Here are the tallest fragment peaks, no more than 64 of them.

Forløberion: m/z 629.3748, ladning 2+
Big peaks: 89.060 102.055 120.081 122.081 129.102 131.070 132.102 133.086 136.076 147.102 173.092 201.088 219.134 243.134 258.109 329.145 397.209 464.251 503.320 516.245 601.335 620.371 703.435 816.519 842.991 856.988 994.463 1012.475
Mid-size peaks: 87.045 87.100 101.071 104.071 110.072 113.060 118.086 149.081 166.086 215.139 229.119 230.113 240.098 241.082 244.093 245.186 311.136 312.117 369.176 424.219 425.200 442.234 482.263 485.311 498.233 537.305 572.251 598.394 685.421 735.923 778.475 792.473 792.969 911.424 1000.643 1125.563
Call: QEAIITVKGVSL
ID confidence: 0.99
Modified residues: none | Molecular formula: C56H100N14O18 | Calculated monoisotopic mass: 1256.7340 Da | Backbone bonds with an ion: 7 of 11 | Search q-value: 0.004 | From protein: PRELI domain containing protein 3B (PRELID3B, Q9Y3B1) | Residues: 126-137 | Taxon: Homo sapiens | Order not shown by the fragments: Q1-E2, T6-V7, K8-V10
Peaks accounted for: 620.371 -> parent-H2O++; 816.519 -> y8; 132.102 -> y1; 703.435 -> y7; 329.145 -> b3; 258.109 -> b2; 219.134 -> y2; 503.320 -> y5; 102.055 -> E immonium; 425.200 -> b4-NH3; 1000.643 -> y10; 485.311 -> y5-H2O; 230.113 -> a2; 101.071 -> a1; 240.098 -> b2-H2O; 312.117 -> b3-NH3; 442.234 -> b4; 424.219 -> b4-H2O; 311.136 -> b3-H2O; 241.082 -> b2-NH3; 685.421 -> y7-H2O; 537.305 -> b5-H2O

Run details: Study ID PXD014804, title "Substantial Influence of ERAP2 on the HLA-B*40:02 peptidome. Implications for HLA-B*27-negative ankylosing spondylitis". The analysed material came from Homo sapiens. The sample: strain: HMy2.C1R transfected with HLA-B*40:02; material: B lymphoblastoid cells; extract: HLA class I-bound peptides (W6/32 immunoaffinity, acid elution). Proteolytic digestion was not part of the sample preparation. How were the spectra acquired? On Q Exactive, using HCD.